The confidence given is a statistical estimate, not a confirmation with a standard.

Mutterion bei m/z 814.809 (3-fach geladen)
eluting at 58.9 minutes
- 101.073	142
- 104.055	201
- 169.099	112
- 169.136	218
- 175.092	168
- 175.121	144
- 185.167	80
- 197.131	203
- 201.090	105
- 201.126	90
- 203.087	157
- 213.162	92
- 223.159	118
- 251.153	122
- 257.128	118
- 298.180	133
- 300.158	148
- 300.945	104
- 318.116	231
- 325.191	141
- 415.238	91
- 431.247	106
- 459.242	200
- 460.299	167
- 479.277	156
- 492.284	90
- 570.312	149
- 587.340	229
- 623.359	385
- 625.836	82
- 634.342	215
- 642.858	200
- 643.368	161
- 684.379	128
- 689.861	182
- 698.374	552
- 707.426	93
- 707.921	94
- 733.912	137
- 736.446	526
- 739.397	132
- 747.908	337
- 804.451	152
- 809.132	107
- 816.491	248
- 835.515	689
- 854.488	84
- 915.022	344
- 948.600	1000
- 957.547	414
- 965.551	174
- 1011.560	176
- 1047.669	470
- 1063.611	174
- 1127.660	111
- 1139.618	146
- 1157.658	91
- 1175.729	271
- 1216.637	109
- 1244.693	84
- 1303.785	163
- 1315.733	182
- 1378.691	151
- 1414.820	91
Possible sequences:
#1 (pyro)-QPLHKPMPVQQQVIVLYALTR, 99%
Chemical formula: C113H184N30O28S
Calculated monoisotopic mass: 2441.3617 Da
Share of listed intensity explained: 65%
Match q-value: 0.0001
Fragment assignments: Q immonium (101.073); M immonium (104.055); internal-PV-CO (169.136); y1 (175.121); internal-VI-CO (185.167); internal-PV (197.131); internal-VI (213.162); internal-LH-CO (223.159); internal-LH (251.153); internal-QQ (257.128); internal-PVQ (325.191); a4 (431.247); b4 (459.242); y4 (460.299); b10^2 (570.312); b5 (587.340); y5 (623.359); b11^2 (634.342); b12-NH3^2 (689.861); b12^2 (698.374); y12-H2O^2 (707.426); y12-NH3^2 (707.921); y6 (736.446); b13-NH3^2 (739.397); b13^2 (747.908); b14^2 (804.451); parent-NH3^3 (809.132); y7 (835.515); y8 (948.600); b9 (1011.560); y9 (1047.669); b10 (1139.618); y10 (1175.729); y11 (1303.785); y12-NH3 (1414.820)

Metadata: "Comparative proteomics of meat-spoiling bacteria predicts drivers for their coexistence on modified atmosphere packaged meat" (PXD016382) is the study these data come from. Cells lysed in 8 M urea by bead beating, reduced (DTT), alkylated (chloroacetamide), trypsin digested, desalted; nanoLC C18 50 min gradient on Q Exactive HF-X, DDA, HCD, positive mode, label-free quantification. Conditions of this sample: material: bacterial cells; medium: meat simulation medium; time: exponential growth phase. The enzyme used for digestion was trypsin. Spectra were acquired by HCD fragmentation; the instrument was Q Exactive HF-X.